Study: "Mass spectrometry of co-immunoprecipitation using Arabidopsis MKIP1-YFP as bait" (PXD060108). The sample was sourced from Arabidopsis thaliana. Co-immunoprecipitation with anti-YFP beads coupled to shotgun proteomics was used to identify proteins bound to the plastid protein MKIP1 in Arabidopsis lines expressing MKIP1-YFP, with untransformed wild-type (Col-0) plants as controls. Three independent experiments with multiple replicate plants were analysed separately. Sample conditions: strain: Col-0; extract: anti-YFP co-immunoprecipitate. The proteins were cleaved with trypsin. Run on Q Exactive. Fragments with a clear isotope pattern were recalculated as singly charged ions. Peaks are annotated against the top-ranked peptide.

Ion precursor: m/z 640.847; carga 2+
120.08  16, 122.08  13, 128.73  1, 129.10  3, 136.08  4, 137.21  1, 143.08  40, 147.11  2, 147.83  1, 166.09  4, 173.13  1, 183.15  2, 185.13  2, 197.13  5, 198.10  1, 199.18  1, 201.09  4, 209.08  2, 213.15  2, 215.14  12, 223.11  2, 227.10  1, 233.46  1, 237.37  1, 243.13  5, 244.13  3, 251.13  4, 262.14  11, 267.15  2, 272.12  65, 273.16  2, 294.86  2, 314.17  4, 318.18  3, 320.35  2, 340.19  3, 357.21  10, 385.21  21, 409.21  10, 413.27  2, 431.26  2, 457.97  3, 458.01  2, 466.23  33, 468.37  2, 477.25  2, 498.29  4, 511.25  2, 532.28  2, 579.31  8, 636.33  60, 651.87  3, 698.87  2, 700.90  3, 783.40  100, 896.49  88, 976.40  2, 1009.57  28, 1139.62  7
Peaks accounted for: imm. F = 120.08, y1-H2O = 129.10, b2 = 143.08, y1 = 147.11, internal AE = 201.09, internal EI-CO = 215.14, internal EI = 243.13, a3 = 244.13, y2 = 262.14, b3 = 272.12, internal AEI = 314.17, internal LFG = 318.18, a4 = 357.21, b4 = 385.21, y3 = 409.21, internal ILFG = 431.26, y4 = 466.23, b5 = 498.29, y5 = 579.31, y6 = 636.33, y7 = 783.40, y8 = 896.49, y9 = 1009.57
Assignment: AAEILFGLGFDK - very strong
Bonds covered: 10 of 11; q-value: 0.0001; Taxon: Arabidopsis thaliana; Residues whose order the peaks leave open: none